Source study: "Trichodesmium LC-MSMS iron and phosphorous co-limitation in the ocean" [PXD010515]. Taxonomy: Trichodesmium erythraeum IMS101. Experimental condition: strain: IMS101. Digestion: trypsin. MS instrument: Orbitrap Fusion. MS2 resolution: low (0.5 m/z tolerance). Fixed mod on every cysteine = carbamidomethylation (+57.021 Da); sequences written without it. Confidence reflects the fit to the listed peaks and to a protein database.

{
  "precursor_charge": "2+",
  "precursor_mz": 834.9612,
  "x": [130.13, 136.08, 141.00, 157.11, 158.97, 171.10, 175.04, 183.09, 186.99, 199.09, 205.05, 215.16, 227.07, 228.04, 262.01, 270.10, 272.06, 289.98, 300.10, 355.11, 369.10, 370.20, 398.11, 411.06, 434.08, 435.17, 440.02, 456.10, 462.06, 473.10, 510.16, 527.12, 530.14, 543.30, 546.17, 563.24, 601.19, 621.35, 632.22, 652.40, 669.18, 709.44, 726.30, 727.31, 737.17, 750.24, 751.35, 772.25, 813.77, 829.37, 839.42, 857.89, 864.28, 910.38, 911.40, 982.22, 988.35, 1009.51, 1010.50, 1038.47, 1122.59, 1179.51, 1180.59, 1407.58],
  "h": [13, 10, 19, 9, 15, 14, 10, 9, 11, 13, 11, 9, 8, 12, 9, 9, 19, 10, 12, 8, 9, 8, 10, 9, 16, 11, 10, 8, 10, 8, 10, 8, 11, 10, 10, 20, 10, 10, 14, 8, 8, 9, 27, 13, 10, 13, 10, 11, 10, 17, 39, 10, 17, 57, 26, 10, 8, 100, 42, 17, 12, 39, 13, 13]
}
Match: VVSGM[+15.9949]GIVAIYQFLR - 99%
Mods: oxidation on M5
Elemental formula: C77H125N19O20S
Calculated mass: 1667.9069 Da
Error: +0.6 ppm
Bond coverage: 10 of 14
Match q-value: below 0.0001
Protein: Glucokinase (glk, Q117X6)
Position in protein: 204-218
Neutral mass: 1667.908 Da
Residues whose order the peaks leave open: S3-M5, F13-L14
Identified fragments: [(175.04, "y1"), (435.17, "y3"), (563.24, "y4"), (726.30, "y5"), (839.42, "y6"), (910.38, "y7"), (1009.51, "y8"), (1122.59, "y9"), (1179.51, "y10"), (199.09, "b2"), (157.11, "y1-H2O"), (270.10, "y2-H2O"), (171.10, "a2"), (462.06, "a5"), (632.22, "a7"), (136.08, "imm. Y"), (727.31, "y5 isotope"), (911.40, "y7 isotope"), (1010.50, "y8 isotope"), (1180.59, "y10 isotope")]